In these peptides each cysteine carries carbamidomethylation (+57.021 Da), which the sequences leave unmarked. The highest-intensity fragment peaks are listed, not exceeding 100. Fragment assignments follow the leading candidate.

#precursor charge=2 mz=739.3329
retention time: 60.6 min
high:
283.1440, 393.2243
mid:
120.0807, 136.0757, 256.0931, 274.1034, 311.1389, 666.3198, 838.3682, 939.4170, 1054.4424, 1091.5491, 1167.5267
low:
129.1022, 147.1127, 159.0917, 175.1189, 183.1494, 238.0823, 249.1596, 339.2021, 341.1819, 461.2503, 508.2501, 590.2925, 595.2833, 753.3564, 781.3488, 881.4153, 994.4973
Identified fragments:
m/z 283.1440: a(2)+
m/z 393.2243: y(3)+
m/z 136.0757: Y immonium
m/z 1054.4424: y(10)+
m/z 1167.5267: y(11)+
m/z 311.1389: b(2)+
m/z 666.3198: y(6)+
m/z 939.4170: y(9)+
m/z 120.0807: F immonium
m/z 838.3682: y(8)+
m/z 274.1034: internal DTG
m/z 256.0931: internal DTG-H2O
m/z 175.1189: y(1)+
m/z 508.2501: y(4)+
m/z 595.2833: y(5)+
m/z 781.3488: y(7)+
Likeliest peptide: FYLDTGDASN[Deamidated]FAR (high)
Mods: deamidation on N10
Chemical formula: C66H92N16O23
Monoisotopic mass: 1476.6521 Da
Mass error: -0.6 ppm
Share of listed intensity explained: 80%
Organism: Homo sapiens
Neutral mass: 1476.651 Da

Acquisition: Taxonomy: Homo sapiens. Experimental condition: clinical group: histologically normal; time: adult; material: pancreas; extract: basic reversed-phase peptide fractionation; method: basic reversed-phase fractionation, LTQ Orbitrap Elite; fraction: 11. Digested with trypsin. MS/MS fragmentation: HCD.